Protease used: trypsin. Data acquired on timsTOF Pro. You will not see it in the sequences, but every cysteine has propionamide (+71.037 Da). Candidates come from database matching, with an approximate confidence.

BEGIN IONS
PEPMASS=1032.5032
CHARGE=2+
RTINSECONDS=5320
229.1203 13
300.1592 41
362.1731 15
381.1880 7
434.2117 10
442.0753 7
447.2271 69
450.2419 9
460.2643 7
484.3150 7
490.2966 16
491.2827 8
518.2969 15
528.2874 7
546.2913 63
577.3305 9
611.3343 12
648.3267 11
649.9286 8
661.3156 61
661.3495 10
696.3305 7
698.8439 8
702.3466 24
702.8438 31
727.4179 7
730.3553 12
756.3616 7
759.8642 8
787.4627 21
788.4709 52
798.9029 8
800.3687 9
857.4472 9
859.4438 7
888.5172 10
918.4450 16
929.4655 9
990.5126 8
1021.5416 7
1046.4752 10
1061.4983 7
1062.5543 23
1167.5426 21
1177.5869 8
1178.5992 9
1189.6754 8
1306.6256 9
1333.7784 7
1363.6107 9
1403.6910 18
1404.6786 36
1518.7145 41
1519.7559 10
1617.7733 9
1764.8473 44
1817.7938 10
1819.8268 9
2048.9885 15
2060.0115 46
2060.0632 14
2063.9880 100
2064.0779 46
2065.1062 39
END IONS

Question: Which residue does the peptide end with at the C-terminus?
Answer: Arginine, symbol R.

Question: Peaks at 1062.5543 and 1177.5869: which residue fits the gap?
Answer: The gap equals 115.0326 and corresponds to aspartate (D), which has a residue mass of 115.0269.

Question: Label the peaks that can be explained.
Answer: {"y4+": 490.2966, "y5+": 577.3305, "y7+": 787.4627, "y8+": 888.5172, "y9+": 1062.5543, "y10+": 1177.5869, "y11+": 1306.6256, "y12+": 1403.6910, "y12++": 702.3466, "y13+": 1518.7145, "y13++": 759.8642, "y14+": 1617.7733, "y15+": 1764.8473, "y16++": 918.4450, "b2+": 229.1203, "b3+": 300.1592, "b4+": 447.2271, "b5+": 546.2913, "b6+": 661.3156, "b5-H2O+": 528.2874, "a5+": 518.2969, "prec+": 2063.9880, "internal FVD": 362.1731, "y12++ M+1": 702.8438, "y10+ M+1": 1178.5992}

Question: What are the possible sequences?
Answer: {"DLAFVDPEDCTPLSTITR": 0.99}

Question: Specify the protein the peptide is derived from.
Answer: Metal transporter CNNM3 (CNNM3, Q8NE01), residues 367 to 384.